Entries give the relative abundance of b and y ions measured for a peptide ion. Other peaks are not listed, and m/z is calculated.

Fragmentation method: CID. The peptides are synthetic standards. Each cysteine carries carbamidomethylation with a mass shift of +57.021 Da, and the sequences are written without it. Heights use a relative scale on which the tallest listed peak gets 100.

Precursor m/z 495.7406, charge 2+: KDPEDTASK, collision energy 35
147.113 32 y1+
234.145 35 y2+
244.129 21 b2+
261.132 5 y5++
293.129 2 b5++
305.182 1 y3+
341.182 34 b3+
374.180 66 y7++
379.172 29 b7++
431.693 71 y8++
470.225 100 b4+
521.257 30 y5+
650.299 55 y6+
686.299 39 b6+
747.352 48 y7+
757.336 25 b7+
844.368 42 b8+
862.379 56 y8+

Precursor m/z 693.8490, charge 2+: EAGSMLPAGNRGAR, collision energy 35
201.087 1 b2+
246.156 1 y2+
258.108 4 b3+
303.178 5 y3+
345.140 2 b4+
351.194 1 y7++
399.720 14 y8++
456.262 6 y9++
459.279 4 y4+
476.181 3 b5+
521.782 8 y10++
542.764 1 b11++
565.298 8 y11++
571.275 8 b12++
573.322 3 y5+
589.265 4 b6+
593.809 6 y12++
629.328 100 y13++
630.343 17 y6+
686.318 23 b7+
701.380 1 y7+
757.355 3 b8+
798.433 21 y8+
814.376 1 b9+
911.517 3 y9+
928.419 1 b10+
1042.557 1 y10+
1084.520 4 b11+
1129.589 1 y11+
1141.542 1 b12+
1186.611 1 y12+
1212.579 10 b13+
1257.648 1 y13+

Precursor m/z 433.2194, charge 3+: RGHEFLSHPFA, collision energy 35
176.098 3 b3++
214.130 2 b2+
236.121 1 y4++
237.123 9 y2+
240.619 23 b4++
279.637 1 y5++
314.154 49 b5++
334.176 100 y3+
336.179 5 y6++
351.189 41 b3+
370.696 11 b6++
409.713 22 y7++
414.212 2 b7++
471.235 2 y4+
474.235 30 y8++
480.231 17 b4+
482.741 69 b8++
531.267 5 b9++
542.764 1 y9++
558.267 26 y5+
571.275 1 y10++
604.802 8 b10++
627.300 9 b5+
671.351 28 y6+
740.384 11 b6+
818.420 9 y7+
827.416 14 b7+
947.462 1 y8+
964.475 1 b8+

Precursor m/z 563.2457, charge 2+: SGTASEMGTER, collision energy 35
175.119 4 y1+
246.108 17 b3+
297.139 1 y5++
304.162 12 y2+
317.146 12 b4+
404.178 11 b5+
405.177 18 y7++
405.209 18 y3+
440.695 7 y8++
462.231 60 y4+
491.219 32 y9++
519.730 9 y10++
533.220 24 b6+
593.271 60 y5+
664.261 16 b7+
721.282 6 b8+
722.314 49 y6+
809.346 100 y7+
822.330 10 b9+
880.383 35 y8+
951.372 6 b10+
981.431 2 y9+
1038.452 1 y10+